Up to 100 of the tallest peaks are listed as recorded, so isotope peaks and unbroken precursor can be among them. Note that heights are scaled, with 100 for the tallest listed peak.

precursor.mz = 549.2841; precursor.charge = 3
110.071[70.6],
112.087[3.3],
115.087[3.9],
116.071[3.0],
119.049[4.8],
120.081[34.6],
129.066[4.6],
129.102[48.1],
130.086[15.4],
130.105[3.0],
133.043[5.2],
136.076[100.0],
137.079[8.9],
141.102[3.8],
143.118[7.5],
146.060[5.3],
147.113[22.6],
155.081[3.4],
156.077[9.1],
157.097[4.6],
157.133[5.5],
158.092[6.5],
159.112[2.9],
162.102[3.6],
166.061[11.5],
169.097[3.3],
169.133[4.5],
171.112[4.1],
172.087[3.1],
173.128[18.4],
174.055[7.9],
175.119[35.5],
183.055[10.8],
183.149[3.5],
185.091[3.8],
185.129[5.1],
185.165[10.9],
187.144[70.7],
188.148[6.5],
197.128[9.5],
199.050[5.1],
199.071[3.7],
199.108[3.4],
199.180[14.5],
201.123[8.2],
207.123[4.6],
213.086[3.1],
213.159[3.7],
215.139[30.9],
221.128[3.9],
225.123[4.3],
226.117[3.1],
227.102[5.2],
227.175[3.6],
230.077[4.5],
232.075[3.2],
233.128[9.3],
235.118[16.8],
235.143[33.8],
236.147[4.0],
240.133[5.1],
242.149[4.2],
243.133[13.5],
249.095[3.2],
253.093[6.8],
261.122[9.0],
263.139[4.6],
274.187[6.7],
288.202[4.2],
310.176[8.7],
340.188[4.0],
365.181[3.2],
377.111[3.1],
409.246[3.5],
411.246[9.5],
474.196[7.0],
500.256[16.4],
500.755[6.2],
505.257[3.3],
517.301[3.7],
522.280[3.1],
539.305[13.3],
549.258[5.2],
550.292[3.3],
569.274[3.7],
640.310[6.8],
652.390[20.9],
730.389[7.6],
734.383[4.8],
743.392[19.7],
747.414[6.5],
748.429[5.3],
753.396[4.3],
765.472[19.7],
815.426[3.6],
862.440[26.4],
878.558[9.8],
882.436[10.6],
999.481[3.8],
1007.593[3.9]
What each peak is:
175.119 y1 +R
274.187 y2 +V
411.246 y3 +H
539.305 y4 +Q
652.390 y5 +L
765.472 y6 +L
878.558 y7 +L
1007.593 y8 +E
263.139 b2 +YV
158.092 y1-NH3
522.280 y4-NH3
474.196 b4-H2O
235.143 a2
377.111 internal NDM[Oxidation]
110.071 immonium H
112.087 immonium R-NH3
136.076 immonium Y
137.079 immonium Y 13C
236.147 a2 13C
Peptide candidates:
1. YVNDM[Oxidation]ELLLQHVR | 99%
Mods: oxidation on M5; Calculated monoisotopic mass: 1644.8294 Da; Precursor neutral mass: 1644.830 Da; Residues the ladder does not order: Y1-V2, N3-M5

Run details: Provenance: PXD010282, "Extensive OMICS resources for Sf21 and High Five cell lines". Species listed for the study: Spodoptera frugiperda and Trichoplusia ni. Sample conditions: strain: Sf21; material: cells; extract: tryptic peptides, high pH reversed-phase prefractionated; method: MaxQuant Andromeda peak list, HCD FTMS. Protein digestion was performed with trypsin. Charge deconvolution was applied to those fragments whose charge was readable.